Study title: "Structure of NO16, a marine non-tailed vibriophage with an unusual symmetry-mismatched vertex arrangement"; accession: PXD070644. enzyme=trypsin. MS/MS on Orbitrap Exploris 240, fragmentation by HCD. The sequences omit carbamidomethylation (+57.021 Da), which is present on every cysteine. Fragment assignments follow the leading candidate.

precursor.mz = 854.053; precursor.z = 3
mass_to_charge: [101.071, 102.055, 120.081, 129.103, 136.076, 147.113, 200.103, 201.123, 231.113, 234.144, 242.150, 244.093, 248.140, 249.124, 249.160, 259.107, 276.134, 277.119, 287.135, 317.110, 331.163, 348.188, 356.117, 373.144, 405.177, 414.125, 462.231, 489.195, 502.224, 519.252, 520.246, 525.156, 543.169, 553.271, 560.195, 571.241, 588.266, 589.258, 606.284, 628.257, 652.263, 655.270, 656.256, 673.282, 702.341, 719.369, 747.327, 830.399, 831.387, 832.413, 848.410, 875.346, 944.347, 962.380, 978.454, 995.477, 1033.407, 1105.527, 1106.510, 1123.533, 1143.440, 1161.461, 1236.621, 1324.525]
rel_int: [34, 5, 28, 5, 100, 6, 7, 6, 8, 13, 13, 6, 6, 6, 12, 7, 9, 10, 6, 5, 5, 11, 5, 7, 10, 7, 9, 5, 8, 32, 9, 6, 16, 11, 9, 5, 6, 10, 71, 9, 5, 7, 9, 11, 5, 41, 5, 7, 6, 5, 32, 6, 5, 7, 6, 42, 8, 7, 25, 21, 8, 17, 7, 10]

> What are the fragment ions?
mz,ion
147.113,y1
234.144,y2
348.188,y3
462.231,y4
519.252,y5
606.284,y6
719.369,y7
848.410,y8
995.477,y9
1123.533,y10
1236.621,y11
317.110,b4
560.195,b6
673.282,b7
1033.407,b11
1161.461,b12
1324.525,b13
129.103,y1-H2O
331.163,y3-NH3
502.224,y5-NH3
589.258,y6-NH3
702.341,y7-NH3
830.399,y8-H2O
831.387,y8-NH3
978.454,y9-NH3
1105.527,y10-H2O
1106.510,y10-NH3
553.271,y10-H2O^2+
414.125,b5-NH3
543.169,b6-NH3
655.270,b7-H2O
656.256,b7-NH3
200.103,int. AQ
201.123,int. LS
242.150,int. IQ
244.093,int. NE
248.140,int. QF-CO
249.124,int. FE-CO
259.107,int. FE-H2O
276.134,int. QF
277.119,int. FE
287.135,int. SAQ
373.144,int. SGNN
405.177,int. QFE
101.071,immonium Q
102.055,immonium E
120.081,immonium F
136.076,immonium Y

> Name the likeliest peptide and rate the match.
GGSDNELSDSAQYIQFEISGNNSK (high, 99%)

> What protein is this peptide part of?
Uncharacterized protein (EAY07_15825, A0AAW4ALV7, Vibrio anguillarum), residues 109 to 132; it is shared, with other genes numbering 1.

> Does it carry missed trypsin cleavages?
It has none.